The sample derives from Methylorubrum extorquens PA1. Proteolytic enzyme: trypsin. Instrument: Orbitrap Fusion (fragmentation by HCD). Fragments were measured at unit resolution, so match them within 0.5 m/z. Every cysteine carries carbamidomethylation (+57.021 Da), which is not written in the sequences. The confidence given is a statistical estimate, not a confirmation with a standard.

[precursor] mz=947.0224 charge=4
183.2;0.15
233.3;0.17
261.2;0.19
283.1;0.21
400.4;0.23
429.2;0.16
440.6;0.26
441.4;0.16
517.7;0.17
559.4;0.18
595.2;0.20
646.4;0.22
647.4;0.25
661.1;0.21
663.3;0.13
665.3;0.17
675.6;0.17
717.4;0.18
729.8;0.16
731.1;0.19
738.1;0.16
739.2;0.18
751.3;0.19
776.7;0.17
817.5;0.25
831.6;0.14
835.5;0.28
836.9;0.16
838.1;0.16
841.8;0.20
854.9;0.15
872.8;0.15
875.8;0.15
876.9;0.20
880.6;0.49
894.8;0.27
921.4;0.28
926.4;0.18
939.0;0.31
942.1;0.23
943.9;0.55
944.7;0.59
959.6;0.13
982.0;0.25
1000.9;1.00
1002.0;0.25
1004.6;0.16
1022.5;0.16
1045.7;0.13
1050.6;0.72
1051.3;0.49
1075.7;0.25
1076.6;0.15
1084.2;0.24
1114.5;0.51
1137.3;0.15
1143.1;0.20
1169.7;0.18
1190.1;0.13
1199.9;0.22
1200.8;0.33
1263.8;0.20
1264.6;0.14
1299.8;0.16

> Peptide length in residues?
The peptide has 37 residues.

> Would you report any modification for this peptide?
No, none to report.

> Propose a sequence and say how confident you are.
FLGDTIEVEAIAQNGQVLVNGRPTPLTAPNGLVGPVK
How sure: high, 99%
Competing matches: none

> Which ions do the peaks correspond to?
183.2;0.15 n/a
233.3;0.17 a2+
261.2;0.19 b2+
283.1;0.21 n/a
400.4;0.23 y4+
429.2;0.16 n/a
440.6;0.26 n/a
441.4;0.16 n/a
517.7;0.17 n/a
559.4;0.18 n/a
595.2;0.20 n/a
646.4;0.22 n/a
647.4;0.25 b6+
661.1;0.21 n/a
663.3;0.13 n/a
665.3;0.17 n/a
675.6;0.17 n/a
717.4;0.18 n/a
729.8;0.16 n/a
731.1;0.19 y15++
738.1;0.16 n/a
739.2;0.18 n/a
751.3;0.19 n/a
776.7;0.17 b7+
817.5;0.25 n/a
831.6;0.14 n/a
835.5;0.28 n/a
836.9;0.16 n/a
838.1;0.16 n/a
841.8;0.20 n/a
854.9;0.15 n/a
872.8;0.15 n/a
875.8;0.15 n/a
876.9;0.20 n/a
880.6;0.49 y9+
894.8;0.27 y18++
921.4;0.28 n/a
926.4;0.18 n/a
939.0;0.31 n/a
942.1;0.23 n/a
943.9;0.55 y19++
944.7;0.59 n/a
959.6;0.13 n/a
982.0;0.25 n/a
1000.9;1.00 y20++
1002.0;0.25 n/a
1004.6;0.16 b9+
1022.5;0.16 n/a
1045.7;0.13 n/a
1050.6;0.72 y21++
1051.3;0.49 n/a
1075.7;0.25 b10+
1076.6;0.15 b10+ isotope
1084.2;0.24 n/a
1114.5;0.51 y22++
1137.3;0.15 n/a
1143.1;0.20 y23++
1169.7;0.18 n/a
1190.1;0.13 n/a
1199.9;0.22 y24++
1200.8;0.33 n/a
1263.8;0.20 y25++
1264.6;0.14 n/a
1299.8;0.16 n/a

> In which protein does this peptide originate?
ABC transporter, ATPase putative sulfate/thiosulfate transporter (cysA, A0A1P8QKU1), residues 240 to 276 (shared; other genes: 1).

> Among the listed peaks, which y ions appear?
y4, y9, y15, y18, y19, y20, y21, y22, y23, y24 and y25.

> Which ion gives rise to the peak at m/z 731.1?
The peak at m/z 731.1 comes from y15++, that is, the last 15 residues (PTPLTAPNGLVGPVK), charge 2+.